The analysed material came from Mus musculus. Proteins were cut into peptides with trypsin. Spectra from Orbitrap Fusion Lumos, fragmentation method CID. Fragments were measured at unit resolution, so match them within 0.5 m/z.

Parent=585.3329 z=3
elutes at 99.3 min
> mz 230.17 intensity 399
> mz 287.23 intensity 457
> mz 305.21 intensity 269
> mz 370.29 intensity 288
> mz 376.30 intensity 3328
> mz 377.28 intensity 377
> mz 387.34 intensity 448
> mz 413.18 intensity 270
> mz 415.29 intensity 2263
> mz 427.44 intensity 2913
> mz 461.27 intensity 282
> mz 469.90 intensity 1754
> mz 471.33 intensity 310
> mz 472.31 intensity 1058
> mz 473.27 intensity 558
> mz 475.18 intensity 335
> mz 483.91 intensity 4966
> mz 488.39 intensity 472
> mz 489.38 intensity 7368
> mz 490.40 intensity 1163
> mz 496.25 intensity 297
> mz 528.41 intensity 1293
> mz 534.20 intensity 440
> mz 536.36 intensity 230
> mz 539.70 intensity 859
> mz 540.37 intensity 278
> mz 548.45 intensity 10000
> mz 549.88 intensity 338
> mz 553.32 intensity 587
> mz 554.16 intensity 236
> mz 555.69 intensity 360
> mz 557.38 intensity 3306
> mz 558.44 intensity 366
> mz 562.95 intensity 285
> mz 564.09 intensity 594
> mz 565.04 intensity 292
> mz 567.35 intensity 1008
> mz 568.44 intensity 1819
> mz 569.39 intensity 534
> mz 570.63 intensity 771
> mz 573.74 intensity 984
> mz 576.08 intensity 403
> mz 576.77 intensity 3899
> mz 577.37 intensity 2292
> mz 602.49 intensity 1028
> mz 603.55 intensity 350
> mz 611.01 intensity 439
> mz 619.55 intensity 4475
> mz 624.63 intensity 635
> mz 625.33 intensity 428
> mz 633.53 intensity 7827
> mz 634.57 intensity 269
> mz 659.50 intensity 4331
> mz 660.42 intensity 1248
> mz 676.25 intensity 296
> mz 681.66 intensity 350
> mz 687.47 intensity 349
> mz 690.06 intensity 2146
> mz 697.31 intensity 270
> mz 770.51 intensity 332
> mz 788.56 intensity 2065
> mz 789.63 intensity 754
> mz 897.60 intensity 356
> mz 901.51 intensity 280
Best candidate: [TMT6plex]-EHENNLEGIIK[TMT6plex]
Assignment confidence: firm, 99%
Formula: C71[13C]8H130N18[15N]2O24 | Theoretical neutral mass: 1752.9776 Da | Error: -0.4 ppm | Bond coverage: 8 of 10 | From protein: Golgb1 protein (Golgb1, B2RWW2) | Position in protein: 2321-2331 | Measured neutral mass: 1752.977 Da | Order taken from the database: E1-H2
Assigned peaks:
> mz 230.17 intensity 399 (none)
> mz 287.23 intensity 457 (none)
> mz 305.21 intensity 269 (none)
> mz 370.29 intensity 288 (none)
> mz 376.30 intensity 3328 (y(1))
> mz 377.28 intensity 377 (y(1) 13C)
> mz 387.34 intensity 448 (none)
> mz 413.18 intensity 270 (none)
> mz 415.29 intensity 2263 (none)
> mz 427.44 intensity 2913 (b(5)++)
> mz 461.27 intensity 282 (none)
> mz 469.90 intensity 1754 (none)
> mz 471.33 intensity 310 (none)
> mz 472.31 intensity 1058 (y(2)-NH3)
> mz 473.27 intensity 558 (none)
> mz 475.18 intensity 335 (none)
> mz 483.91 intensity 4966 (b(6)++)
> mz 488.39 intensity 472 (none)
> mz 489.38 intensity 7368 (y(2))
> mz 490.40 intensity 1163 (y(2) 13C)
> mz 496.25 intensity 297 (b(2))
> mz 528.41 intensity 1293 (none)
> mz 534.20 intensity 440 (none)
> mz 536.36 intensity 230 (none)
> mz 539.70 intensity 859 (none)
> mz 540.37 intensity 278 (none)
> mz 548.45 intensity 10000 (b(7)++)
> mz 549.88 intensity 338 (none)
> mz 553.32 intensity 587 (none)
> mz 554.16 intensity 236 (none)
> mz 555.69 intensity 360 (none)
> mz 557.38 intensity 3306 (none)
> mz 558.44 intensity 366 (none)
> mz 562.95 intensity 285 (none)
> mz 564.09 intensity 594 (none)
> mz 565.04 intensity 292 (none)
> mz 567.35 intensity 1008 (none)
> mz 568.44 intensity 1819 (none)
> mz 569.39 intensity 534 (none)
> mz 570.63 intensity 771 (none)
> mz 573.74 intensity 984 (none)
> mz 576.08 intensity 403 (none)
> mz 576.77 intensity 3899 (b(8)++)
> mz 577.37 intensity 2292 (none)
> mz 602.49 intensity 1028 (y(3))
> mz 603.55 intensity 350 (y(3) 13C)
> mz 611.01 intensity 439 (none)
> mz 619.55 intensity 4475 (none)
> mz 624.63 intensity 635 (none)
> mz 625.33 intensity 428 (b(3))
> mz 633.53 intensity 7827 (b(9)++)
> mz 634.57 intensity 269 (none)
> mz 659.50 intensity 4331 (y(4))
> mz 660.42 intensity 1248 (y(4) 13C)
> mz 676.25 intensity 296 (none)
> mz 681.66 intensity 350 (none)
> mz 687.47 intensity 349 (none)
> mz 690.06 intensity 2146 (b(10)++)
> mz 697.31 intensity 270 (none)
> mz 770.51 intensity 332 (none)
> mz 788.56 intensity 2065 (y(5))
> mz 789.63 intensity 754 (y(5) 13C)
> mz 897.60 intensity 356 (none)
> mz 901.51 intensity 280 (none)